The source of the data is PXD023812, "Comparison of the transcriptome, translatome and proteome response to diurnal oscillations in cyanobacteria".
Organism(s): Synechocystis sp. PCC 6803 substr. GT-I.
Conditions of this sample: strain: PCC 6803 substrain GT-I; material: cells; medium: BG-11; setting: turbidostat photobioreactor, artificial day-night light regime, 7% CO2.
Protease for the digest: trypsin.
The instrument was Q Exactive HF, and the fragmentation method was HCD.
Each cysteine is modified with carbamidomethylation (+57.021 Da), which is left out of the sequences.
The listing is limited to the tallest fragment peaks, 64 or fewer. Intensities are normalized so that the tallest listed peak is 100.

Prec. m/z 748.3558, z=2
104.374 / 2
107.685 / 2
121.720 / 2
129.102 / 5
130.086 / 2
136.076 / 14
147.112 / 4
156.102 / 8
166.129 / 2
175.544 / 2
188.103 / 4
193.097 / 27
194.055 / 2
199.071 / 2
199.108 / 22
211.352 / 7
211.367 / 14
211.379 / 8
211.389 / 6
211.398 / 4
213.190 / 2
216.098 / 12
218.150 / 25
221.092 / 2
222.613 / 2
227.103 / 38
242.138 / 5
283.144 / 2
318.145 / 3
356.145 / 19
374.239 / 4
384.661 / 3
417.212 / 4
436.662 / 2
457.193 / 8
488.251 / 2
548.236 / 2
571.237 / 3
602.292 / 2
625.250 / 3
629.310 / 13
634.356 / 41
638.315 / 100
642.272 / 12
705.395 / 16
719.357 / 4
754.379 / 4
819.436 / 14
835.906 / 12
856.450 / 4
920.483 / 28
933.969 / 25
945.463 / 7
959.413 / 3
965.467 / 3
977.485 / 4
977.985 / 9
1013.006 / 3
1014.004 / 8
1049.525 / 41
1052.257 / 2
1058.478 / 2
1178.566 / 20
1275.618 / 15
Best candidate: GYPEETNAPYGVAK, probability 0.99
Formula: C67H98N16O23
Error: -1.4 ppm
Matched intensity: 75%
From protein: GDP-L-fucose synthase (fcl, P72585)
Protein positions: 130-143
Organism: Synechocystis sp.
Peptide ends: one end was not made by the enzyme
Peak identities:
- y1, 147.112
- y2, 218.150
- y4, 374.239
- y6, 634.356
- y7, 705.395
- y8, 819.436
- y9, 920.483
- y10, 1049.525
- y11, 1178.566
- y12, 1275.618
- y12^2, 638.315
- b2, 221.092
- b3, 318.145
- b9, 959.413
- y1-18, 129.102
- y1-17, 130.086
- y12-18^2, 629.310
- a2, 193.097
- internal TN-28, 188.103
- internal PE-28, 199.108
- internal TN, 216.098
- internal PE, 227.103
- internal PEE, 356.145
- internal PYGV, 417.212
- internal PEET, 457.193
- internal PYGVA, 488.251
- internal PEETN, 571.237
- internal PEETNA, 642.272
- Imm-Y, 136.076